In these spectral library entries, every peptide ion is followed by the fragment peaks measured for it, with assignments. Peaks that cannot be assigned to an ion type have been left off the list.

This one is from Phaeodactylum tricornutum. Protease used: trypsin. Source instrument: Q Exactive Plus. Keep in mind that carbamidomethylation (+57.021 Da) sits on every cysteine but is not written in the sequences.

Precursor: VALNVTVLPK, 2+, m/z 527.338
74.060 (4) "immonium T";
84.081 (15) "immonium K-NH3";
86.097 (100) "immonium L/I";
87.055 (4) "immonium N";
129.102 (27) "y1-H2O";
130.086 (5) "y1-NH3";
143.117 (28) "a2";
147.112 (10) "y1";
171.112 (28) "b2";
226.154 (6) "y2-H2O";
244.165 (31) "y2";
282.179 (4) "int. VTV-H2O";
299.170 (2) "int. ALN";
300.191 (2) "int. VTV";
327.200 (2) "int. LNV";
357.248 (9) "y3";
381.212 (2) "b4-NH3";
398.238 (2) "b4";
414.235 (3) "int. NVTV";
428.251 (2) "int. LNVT";
456.317 (3) "y4";
557.364 (8) "y5";
580.344 (2) "b6-H2O";
656.431 (6) "y6";
770.473 (11) "y7";
883.554 (6) "y8";
954.599 (3) "y9"
Conf.: 99%

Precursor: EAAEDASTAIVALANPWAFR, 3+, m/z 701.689
157.133 (25) "int. AI-CO";
159.091 (20) "immonium W";
171.112 (16) "int. VA";
173.091 (28) "a2";
175.118 (45) "y1";
183.076 (7) "b2-H2O";
185.128 (25) "int. AI";
185.164 (7) "int. IV-CO";
186.086 (7) "int. AN";
187.071 (5) "int. DA";
201.087 (32) "b2";
213.158 (8) "int. IV";
254.112 (7) "b3-H2O";
272.124 (17) "b3";
284.138 (6) "int. PW";
284.196 (5) "int. AIV";
316.114 (9) "int. AED";
322.183 (6) "y2";
338.681 (15) "y5 2+";
383.153 (8) "b4-H2O";
387.148 (5) "int. AAED";
393.221 (5) "y3";
498.181 (16) "b5-H2O";
502.244 (5) "int. PWAF";
569.217 (20) "b6-H2O";
579.306 (5) "y4";
587.229 (6) "b6";
659.334 (17) "y5-NH3";
676.354 (100) "y5";
757.302 (8) "b8-H2O";
773.366 (8) "y6-NH3";
790.394 (79) "y6";
828.331 (27) "b9-H2O";
846.346 (36) "b9";
861.432 (89) "y7";
959.422 (18) "b10";
974.518 (58) "y8";
1045.556 (68) "y9";
1144.623 (32) "y10"
Conf.: 99%